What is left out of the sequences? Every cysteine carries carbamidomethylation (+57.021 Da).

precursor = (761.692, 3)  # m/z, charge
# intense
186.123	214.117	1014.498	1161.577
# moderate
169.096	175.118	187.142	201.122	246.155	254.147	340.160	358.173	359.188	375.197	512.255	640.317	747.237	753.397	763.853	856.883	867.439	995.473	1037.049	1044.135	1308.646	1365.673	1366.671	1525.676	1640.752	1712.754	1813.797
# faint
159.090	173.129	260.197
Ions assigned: 175.118 = y1; 186.123 = a2; 214.117 = b2; 246.155 = y2; 340.160 = b4-H2O; 358.173 = b4; 359.188 = int. SGIT; 375.197 = y3; 512.255 = y4; 640.317 = y5; 753.397 = y6; 867.439 = y7; 1014.498 = y8; 1161.577 = y9; 1308.646 = y10; 1365.673 = y11; 1366.671 = y11 isotope; 1525.676 = y12
Best candidate: NVSGITADCGFFFNLQHEAR (prob. 0.99)
Mods: only the fixed ones
Formula: C100H147N29O31S
Calculated monoisotopic mass: 2282.0539 Da
Explained intensity: 76%
Bond coverage: 14 of 19
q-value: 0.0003

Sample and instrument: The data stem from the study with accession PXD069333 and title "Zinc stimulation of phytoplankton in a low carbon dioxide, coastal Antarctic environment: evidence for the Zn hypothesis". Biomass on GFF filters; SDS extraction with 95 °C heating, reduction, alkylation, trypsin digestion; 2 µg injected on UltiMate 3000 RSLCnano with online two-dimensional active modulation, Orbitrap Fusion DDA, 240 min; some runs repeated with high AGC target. Sample conditions: organism: marine phytoplankton community (marine metagenome); material: seawater particulate biomass on GFF filter; setting: coastal Antarctic surface ocean, shipboard incubation. Enzyme used for proteolysis: trypsin. Which instrument? Orbitrap Fusion.